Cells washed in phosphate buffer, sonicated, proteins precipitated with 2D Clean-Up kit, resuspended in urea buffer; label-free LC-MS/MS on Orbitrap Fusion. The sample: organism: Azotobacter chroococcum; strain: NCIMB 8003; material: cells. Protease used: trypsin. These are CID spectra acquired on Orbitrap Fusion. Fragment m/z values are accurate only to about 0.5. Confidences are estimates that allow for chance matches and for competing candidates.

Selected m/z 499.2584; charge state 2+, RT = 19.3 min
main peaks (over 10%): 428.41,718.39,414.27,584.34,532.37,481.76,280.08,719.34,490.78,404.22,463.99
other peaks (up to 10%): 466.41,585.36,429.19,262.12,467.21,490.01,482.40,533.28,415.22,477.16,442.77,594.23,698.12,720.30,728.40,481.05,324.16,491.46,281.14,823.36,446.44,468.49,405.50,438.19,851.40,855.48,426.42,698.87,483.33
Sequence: AAHWQTQR
ID confidence: 0.99
Alternative assignments: n/a
Backbone bonds with an ion: 6 of 7
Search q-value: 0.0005
Precursor neutral mass: 996.502 Da
Residues the ladder does not order: T6-Q7
Peaks accounted for: y3 = 404.22 | y4 = 532.37 | y5 = 718.39 | y6 = 855.48 | y6^2 = 428.41 | y7^2 = 463.99 | b3 = 280.08 | b4 = 466.41 | b5 = 594.23 | b7 = 823.36 | b3-18 = 262.12 | a4 = 438.19 | y4 iso1 = 533.28 | y5 iso1 = 719.34